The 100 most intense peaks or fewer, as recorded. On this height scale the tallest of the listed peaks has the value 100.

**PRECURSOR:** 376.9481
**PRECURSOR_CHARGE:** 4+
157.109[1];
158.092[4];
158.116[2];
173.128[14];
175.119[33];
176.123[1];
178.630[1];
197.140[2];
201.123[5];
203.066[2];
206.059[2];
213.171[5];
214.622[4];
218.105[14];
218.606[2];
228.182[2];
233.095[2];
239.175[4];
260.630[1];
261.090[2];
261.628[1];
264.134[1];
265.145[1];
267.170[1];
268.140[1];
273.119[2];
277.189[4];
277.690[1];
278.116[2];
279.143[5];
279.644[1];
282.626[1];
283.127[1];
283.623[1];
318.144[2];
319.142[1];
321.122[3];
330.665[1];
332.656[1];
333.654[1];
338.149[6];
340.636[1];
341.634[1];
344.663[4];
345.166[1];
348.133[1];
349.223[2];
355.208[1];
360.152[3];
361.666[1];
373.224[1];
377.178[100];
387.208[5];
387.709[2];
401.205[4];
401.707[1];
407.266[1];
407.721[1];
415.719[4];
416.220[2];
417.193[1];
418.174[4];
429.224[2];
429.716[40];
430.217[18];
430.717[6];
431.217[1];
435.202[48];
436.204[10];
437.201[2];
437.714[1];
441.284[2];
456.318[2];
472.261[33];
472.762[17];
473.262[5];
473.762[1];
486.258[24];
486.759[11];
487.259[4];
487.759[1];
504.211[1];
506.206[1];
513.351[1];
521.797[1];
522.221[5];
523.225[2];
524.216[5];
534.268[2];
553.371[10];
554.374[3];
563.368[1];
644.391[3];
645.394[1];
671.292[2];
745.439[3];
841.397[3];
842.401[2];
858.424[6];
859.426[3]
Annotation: y1 at 175.119, y2 at 338.149, y3 at 435.202, y3(2+) at 218.105, y4 at 534.268, b2(2+) at 157.109, b3(2+) at 214.622, b4(2+) at 279.143, b5(2+) at 344.663, b6(2+) at 401.205, b7 at 858.424, b7(2+) at 429.716, b8(2+) at 486.258, y1-17 at 158.092, y2-17 at 321.122, y3-18 at 417.193, y3-17 at 418.174, b5-17 at 671.292, b7-17 at 841.397, internal-EM-28 at 233.095, internal-EM at 261.090, y1 M+1 at 176.123, y3(2+) M+1 at 218.606, b4(2+) M+1 at 279.644, b5(2+) M+1 at 345.166, b6(2+) M+1 at 401.707, b7(2+) M+1 at 430.217, b7(2+) M+2 at 430.717, b7(2+) M+3 at 431.217, y3 M+1 at 436.204, b8(2+) M+1 at 486.759, b8(2+) M+2 at 487.259, b8(2+) M+3 at 487.759, b7-17 M+1 at 842.401, b7 M+1 at 859.426
Proposed peptide: RRDEMLGLVPM[+31.9898]R
Confidence in the match: good, 90%
Mods: dioxidation on M11
Formula: C61H109N21O19S2
Calculated monoisotopic mass: 1503.7650 Da
Matched intensity: 48%
Cleavages seen: 10 of 11
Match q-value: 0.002
Source protein: DNA repair protein RAD50 (RAD50, Q92878)
Taxon: Homo sapiens

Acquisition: The biological material was derived from Homo sapiens. Recorded for this sample: material: purified recombinant MRN complex with ATM and DNA; strain: Expi293F (expression host); treatment: BS3 crosslinking with 80 bp dsDNA, ATP and ATM; extract: in-gel trypsin digest. Peptides were generated by digestion with trypsin. MS instrument: Orbitrap Exploris 480. Where isotope peaks gave a fragment's charge, it was converted to its singly charged m/z.